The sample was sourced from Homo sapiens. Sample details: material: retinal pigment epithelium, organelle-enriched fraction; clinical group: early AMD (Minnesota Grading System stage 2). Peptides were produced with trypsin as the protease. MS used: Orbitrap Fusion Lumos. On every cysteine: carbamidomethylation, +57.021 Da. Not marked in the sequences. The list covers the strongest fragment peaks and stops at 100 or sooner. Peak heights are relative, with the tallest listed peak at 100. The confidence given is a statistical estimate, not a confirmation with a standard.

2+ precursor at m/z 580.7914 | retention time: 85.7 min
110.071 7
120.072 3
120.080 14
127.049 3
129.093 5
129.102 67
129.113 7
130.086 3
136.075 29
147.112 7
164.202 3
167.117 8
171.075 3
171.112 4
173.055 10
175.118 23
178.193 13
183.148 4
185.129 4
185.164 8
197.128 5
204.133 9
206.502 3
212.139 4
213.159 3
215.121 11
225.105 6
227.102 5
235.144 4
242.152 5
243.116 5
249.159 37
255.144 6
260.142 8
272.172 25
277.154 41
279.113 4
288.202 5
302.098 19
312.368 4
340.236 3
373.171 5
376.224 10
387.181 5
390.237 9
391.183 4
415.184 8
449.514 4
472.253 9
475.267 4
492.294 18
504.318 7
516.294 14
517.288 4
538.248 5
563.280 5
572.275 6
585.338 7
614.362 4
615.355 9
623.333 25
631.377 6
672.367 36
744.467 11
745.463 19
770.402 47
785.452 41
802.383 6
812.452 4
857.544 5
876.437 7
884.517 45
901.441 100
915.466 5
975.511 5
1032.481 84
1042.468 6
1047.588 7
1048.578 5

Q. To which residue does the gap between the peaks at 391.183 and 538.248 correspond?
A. The spacing comes out at 147.065. That corresponds to phenylalanine (F), residue mass 147.068.

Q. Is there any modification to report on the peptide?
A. Modifications to report: none.

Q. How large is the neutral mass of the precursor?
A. First m/z − 1.00728, then × 2: 1159.568 Da.

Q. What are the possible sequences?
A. KMMFMGFIR
Posterior probability: 99%

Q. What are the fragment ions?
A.
175.118 → y1
288.202 → y2
492.294 → y4
623.333 → y5
770.402 → y6
901.441 → y7
1032.481 → y8
260.142 → b2
391.183 → b3
538.248 → b4
475.267 → y4-NH3
243.116 → b2-NH3
373.171 → b3-H2O
572.275 → precursor-NH3++
120.080 → imm(F)
129.113 → imm(R)
Probable co-eluting peptide: IYVISLAEPR, charge 2, m/z 580.84; its peaks: y2 272.172, b2 277.154, b3 376.224, y4 472.253, y5 585.338, y6 672.367, y7 785.452, y8 884.517, y9 1047.588